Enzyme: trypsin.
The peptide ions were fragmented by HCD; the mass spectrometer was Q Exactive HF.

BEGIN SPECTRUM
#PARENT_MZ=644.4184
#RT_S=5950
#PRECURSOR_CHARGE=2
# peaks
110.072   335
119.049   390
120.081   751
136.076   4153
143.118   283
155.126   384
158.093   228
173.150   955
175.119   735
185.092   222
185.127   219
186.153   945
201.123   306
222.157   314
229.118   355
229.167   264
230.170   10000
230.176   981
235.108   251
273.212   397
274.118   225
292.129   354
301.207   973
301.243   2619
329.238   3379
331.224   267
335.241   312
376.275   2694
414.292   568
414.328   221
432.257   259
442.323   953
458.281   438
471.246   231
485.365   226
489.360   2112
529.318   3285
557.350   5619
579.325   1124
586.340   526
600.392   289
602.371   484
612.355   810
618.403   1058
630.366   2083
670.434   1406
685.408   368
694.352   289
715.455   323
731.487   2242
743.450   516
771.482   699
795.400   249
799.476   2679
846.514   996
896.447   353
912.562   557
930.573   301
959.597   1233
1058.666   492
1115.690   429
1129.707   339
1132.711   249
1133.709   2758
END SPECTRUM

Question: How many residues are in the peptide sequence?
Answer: It contains 7 residues.

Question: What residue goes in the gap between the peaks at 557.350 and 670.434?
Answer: That is a gap of 113.084, so it matches leucine or isoleucine (L/I) (residue mass 113.084).

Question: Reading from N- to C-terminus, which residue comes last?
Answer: It is lysine (K).

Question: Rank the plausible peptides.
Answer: (+229.16)-VLDLELK(+229.16) - confident

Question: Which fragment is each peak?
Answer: 376.28 [y1]; 489.36 [y2]; 618.40 [y3]; 731.49 [y4]; 846.51 [y5]; 959.60 [y6]; 329.24 [b1]; 442.32 [b2]; 557.35 [b3]; 670.43 [b4]; 799.48 [b5]; 912.56 [b6]; 600.39 [y3-H2O]; 301.24 [a1]; 414.33 [a2]; 771.48 [a5]; 201.12 [LD-CO internal]; 229.12 [LD internal]; 471.25 [LDLE internal]; 230.17 [intact tag]
Likely interfering peptide: (+229.16)-AIDTIYQTTDFSGIR (3+, m/z 644.01): 175.12 [y1]; 414.29 [b2]; 432.26 [y4]; 529.32 [b3]; 579.33 [y5]; 630.37 [b4]; 694.35 [y6]; 743.45 [b5]; 795.40 [y7]; 896.45 [y8]